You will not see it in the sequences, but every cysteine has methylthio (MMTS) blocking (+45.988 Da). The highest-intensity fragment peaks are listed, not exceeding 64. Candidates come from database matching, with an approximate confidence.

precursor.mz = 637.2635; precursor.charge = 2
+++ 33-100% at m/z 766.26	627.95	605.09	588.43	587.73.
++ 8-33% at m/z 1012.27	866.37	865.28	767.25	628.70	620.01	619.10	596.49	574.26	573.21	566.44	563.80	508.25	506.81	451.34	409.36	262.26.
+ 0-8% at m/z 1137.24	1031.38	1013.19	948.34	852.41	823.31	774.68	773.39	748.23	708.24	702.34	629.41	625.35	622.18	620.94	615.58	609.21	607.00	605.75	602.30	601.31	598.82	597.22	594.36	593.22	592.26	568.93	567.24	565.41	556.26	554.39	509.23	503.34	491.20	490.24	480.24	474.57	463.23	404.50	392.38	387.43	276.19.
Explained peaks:
y3	451.34
y4	566.44
y6	766.26
y7	865.28
y8	1012.27
y8 2+	506.81
y9 2+	563.80
b2	262.26
b3	409.36
b4	508.25
b6	708.24
b7	823.31
b3-NH3	392.38
b4-H2O	490.24
b4-NH3	491.20
a4	480.24
p-H2O 2+	627.95
b4 isotope	509.23
y4 isotope	567.24
y6 isotope	767.25
y7 isotope	866.37
y8 isotope	1013.19
Rank 1: FNM(+15.99)VEADM(+15.99)ER
ID confidence: confident
Molecular formula: C51H80N14O20S2; Mass error: +0.8 ppm; Matched intensity: 44%; Backbone bonds with an ion: 6 of 9; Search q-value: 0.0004; Protein: Tropomyosin (BEMITA_LOCUS3840, A0A9P0CE00); Position in protein: 169-178

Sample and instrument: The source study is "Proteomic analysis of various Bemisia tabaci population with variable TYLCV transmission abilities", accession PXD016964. Species sampled: Bemisia tabaci. Recorded for this sample: material: whole adult insects; medium: cotton seedlings. Digestion: trypsin. The instrument in this experiment was LTQ Orbitrap Velos. Expect fragment mass errors of up to 0.5 m/z.